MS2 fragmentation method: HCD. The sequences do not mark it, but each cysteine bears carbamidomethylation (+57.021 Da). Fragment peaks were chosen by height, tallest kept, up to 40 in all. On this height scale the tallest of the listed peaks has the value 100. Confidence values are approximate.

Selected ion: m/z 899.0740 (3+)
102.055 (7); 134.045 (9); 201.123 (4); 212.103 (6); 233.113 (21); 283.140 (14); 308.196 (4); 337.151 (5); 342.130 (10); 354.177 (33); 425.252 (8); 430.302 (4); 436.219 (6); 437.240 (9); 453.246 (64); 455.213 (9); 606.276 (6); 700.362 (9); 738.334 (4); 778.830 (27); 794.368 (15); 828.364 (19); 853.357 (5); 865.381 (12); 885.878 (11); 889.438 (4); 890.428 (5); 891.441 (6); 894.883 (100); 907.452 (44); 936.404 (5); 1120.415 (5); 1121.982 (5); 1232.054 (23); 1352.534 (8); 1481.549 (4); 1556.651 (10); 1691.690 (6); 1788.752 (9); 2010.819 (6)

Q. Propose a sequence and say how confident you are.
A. PNAAVPDEIPPLEGDEDASRMEEVD
Match confidence: 99%

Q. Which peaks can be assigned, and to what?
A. 102.06 is imm. E, 134.05 is y1, 212.10 is b2, 233.11 is y2, 283.14 is b3, 308.20 is internal-IPP, 337.15 is b4-17, 342.13 is internal-PDE, 354.18 is b4, 425.25 is a5, 436.22 is b5-17, 437.24 is internal-EIPP, 453.25 is b5, 455.21 is internal-PDEI, 794.37 is b8, 885.88 is y16-18(2+), 889.44 is b9-18, 890.43 is b9-17, 894.88 is y16(2+), 907.45 is b9, 936.40 is y8, 1121.98 is y20(2+), 1232.05 is b23(2+), 1352.53 is y12, 1788.75 is y16

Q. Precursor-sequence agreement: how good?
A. Using the theoretical m/z of 899.0728, one obtains an error of +1.3 ppm.

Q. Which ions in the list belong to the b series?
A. b2, b3, b4, b5, b8, b9 and b23.

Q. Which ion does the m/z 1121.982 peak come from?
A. m/z 1121.982 is y20(2+): the last 20 residues (PDEIPPLEGDEDASRMEEVD), charge 2+.